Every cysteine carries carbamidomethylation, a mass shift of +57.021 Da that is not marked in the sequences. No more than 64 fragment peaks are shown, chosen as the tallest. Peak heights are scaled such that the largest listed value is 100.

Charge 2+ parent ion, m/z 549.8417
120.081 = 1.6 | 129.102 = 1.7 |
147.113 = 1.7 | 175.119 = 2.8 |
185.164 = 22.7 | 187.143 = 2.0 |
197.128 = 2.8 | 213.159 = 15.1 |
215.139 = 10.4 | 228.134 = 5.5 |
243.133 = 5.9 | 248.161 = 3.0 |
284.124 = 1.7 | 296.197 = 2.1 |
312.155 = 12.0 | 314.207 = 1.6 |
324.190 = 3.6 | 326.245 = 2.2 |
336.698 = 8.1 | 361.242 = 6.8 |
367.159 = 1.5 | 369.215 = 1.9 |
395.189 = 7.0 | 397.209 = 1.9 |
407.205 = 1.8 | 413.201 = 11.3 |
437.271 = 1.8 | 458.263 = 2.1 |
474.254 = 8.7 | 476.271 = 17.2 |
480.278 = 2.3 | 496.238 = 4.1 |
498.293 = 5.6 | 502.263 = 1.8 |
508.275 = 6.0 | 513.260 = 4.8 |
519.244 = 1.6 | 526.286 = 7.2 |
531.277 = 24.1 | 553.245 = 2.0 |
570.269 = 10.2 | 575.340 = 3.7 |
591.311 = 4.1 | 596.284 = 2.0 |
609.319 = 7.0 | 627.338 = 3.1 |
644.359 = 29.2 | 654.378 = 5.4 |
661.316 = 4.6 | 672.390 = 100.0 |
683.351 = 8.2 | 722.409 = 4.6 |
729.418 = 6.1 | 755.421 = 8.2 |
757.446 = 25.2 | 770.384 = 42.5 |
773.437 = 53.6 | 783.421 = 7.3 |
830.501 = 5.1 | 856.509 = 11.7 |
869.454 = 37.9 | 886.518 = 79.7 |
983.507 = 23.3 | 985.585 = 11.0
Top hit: IVLTPVDTLK, 99%
Calculated mass: 1097.6696 Da
Mass error: -0.7 ppm
Share of listed intensity explained: 54%
Bond coverage: 8 of 9
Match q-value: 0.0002
From protein: Mitochondrial carrier protein (PPAR00522_LOCUS7139, A0A7S0USL9)
Position in protein: 123-132
Observed mass: 1097.669 Da
Stretches of unproven order: T8-L9
Peak annotations: 147.113: y1 +K, 361.242: y3 +TL, 476.271: y4 +D, 575.340: y5 +V, 672.390: y6 +P, 336.698: y6^2, 773.437: y7 +T, 886.518: y8 +L, 985.585: y9 +V, 213.159: b2 +IV, 326.245: b3 +L, 129.102: y1-H2O, 458.263: y4-H2O, 654.378: y6-H2O, 755.421: y7-H2O, 185.164: a2, 187.143: int. LT-CO, 197.128: int. PV, 215.139: int. LT, 296.197: int. VLT-H2O, 312.155: int. PVD, 314.207: int. VLT, 413.201: int. TPVD, 526.286: int. PVDTL

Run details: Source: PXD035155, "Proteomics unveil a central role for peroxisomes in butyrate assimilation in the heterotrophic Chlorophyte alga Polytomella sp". Origin (species): Polytomella sp. SAG 198.80. Conditions of this sample: strain: SAG 198.80; material: cells; medium: HBP medium with butyrate (1 gC/L); time: exponential growth phase. Protein cleavage by trypsin. Instrument for these spectra: Q Exactive HF.